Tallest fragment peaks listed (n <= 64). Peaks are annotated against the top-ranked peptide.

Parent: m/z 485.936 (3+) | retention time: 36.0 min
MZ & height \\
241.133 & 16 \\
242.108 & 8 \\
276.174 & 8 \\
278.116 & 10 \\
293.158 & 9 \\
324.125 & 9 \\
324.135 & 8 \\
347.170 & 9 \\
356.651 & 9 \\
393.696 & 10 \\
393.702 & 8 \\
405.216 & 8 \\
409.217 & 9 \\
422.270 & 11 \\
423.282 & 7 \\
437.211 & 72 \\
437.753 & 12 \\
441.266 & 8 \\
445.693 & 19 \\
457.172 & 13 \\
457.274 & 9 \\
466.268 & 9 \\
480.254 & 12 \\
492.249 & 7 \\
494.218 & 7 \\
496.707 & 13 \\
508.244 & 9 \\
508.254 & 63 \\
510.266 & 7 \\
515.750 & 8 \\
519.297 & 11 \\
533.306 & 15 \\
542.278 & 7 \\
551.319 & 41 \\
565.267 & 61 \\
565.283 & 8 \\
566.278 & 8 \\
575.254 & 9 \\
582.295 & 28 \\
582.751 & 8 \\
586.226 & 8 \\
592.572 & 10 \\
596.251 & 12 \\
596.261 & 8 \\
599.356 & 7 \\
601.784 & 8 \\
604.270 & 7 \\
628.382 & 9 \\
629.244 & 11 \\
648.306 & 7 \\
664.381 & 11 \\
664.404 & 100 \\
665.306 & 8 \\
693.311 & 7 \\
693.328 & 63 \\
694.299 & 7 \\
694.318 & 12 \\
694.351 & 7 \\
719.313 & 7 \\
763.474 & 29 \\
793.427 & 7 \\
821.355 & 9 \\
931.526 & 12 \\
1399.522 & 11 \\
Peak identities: 324.135 (b3) | 347.170 (b7²⁺) | 405.216 (internal-EFK) | 409.217 (a4) | 422.270 (y3) | 437.211 (b4) | 437.753 (y7-NH3²⁺) | 466.268 (y8-NH3²⁺) | 480.254 (precursor-NH3³⁺) | 508.254 (b5) | 533.306 (y4-H2O) | 551.319 (y4) | 565.267 (b6) | 582.295 (b11-H2O²⁺) | 664.404 (y5) | 693.328 (b7) | 763.474 (y6) | 931.526 (y8-NH3)
Sequences that fit: {"HADLAGQVLEFKK": "high, 99%"}
Modifications: none | Chemical formula: C66H106N18O19 | Intensity explained: 57% | Protein: Transcription regulator TrmB N-terminal domain-containing protein (NEF87_001274, A0ABY6HQY6) | Measured neutral mass: 1454.786 Da

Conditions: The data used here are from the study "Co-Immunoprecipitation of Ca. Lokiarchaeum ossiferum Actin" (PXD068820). The origin of the sample is Candidatus Lokiarchaeum ossiferum. The digestion used trypsin. Measurements were performed with timsTOF HT as the instrument.